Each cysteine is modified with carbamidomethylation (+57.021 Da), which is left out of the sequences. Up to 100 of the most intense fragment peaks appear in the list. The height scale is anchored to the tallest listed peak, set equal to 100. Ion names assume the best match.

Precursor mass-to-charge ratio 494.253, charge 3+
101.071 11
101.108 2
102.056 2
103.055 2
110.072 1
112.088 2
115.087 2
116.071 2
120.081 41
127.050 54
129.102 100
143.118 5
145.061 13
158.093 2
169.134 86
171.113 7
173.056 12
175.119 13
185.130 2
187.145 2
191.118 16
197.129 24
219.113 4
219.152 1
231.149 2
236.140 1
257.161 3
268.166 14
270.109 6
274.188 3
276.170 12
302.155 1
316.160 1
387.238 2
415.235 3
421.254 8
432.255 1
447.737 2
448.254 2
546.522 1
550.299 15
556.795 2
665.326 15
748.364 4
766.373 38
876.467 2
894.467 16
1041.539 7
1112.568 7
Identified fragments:
m/z 175.119: y1
m/z 274.188: y2
m/z 421.254: y3
m/z 550.299: y4
m/z 665.326: y5
m/z 766.373: y6
m/z 894.467: y7
m/z 447.737: y7^2+
m/z 1041.539: y8
m/z 1112.568: y9
m/z 556.795: y9^2+
m/z 173.056: b2
m/z 270.109: b3
m/z 158.093: y1-17
m/z 257.161: y2-17
m/z 748.364: y6-18
m/z 876.467: y7-18
m/z 145.061: a2
m/z 268.166: internal PVA
m/z 415.235: internal PVAF
m/z 448.254: internal AFKT
m/z 101.108: immonium K
m/z 102.056: immonium E
m/z 112.088: immonium R-17
m/z 120.081: immonium F
Putative IDs:
- GDPVAFKTDEFVR	very high, 99%
Mods: none
Elemental formula: C67H101N17O21
Monoisotopic mass: 1479.7358 Da
Matched intensity: 40%
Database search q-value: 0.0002
Source protein: Acetyl-CoA acetyltransferase (phaA, P14611)
Protein positions: 209-221
Neutral mass: 1479.737 Da
Order not fixed by the main ion series: G1-D2

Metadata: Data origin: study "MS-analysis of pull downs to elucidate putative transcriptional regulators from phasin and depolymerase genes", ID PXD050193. The specimen is from Cupriavidus necator H16. Sample details: strain: Re2058/pCB113 (derived from H16); material: promoter pull-down eluate from crude protein extract; medium: mineral salts medium with canola oil and urea; treatment: promoter DNA pull-down. Enzyme used for proteolysis: trypsin. These spectra were measured on Q Exactive HF. The software merged each recognised isotope cluster into one peak at charge 1.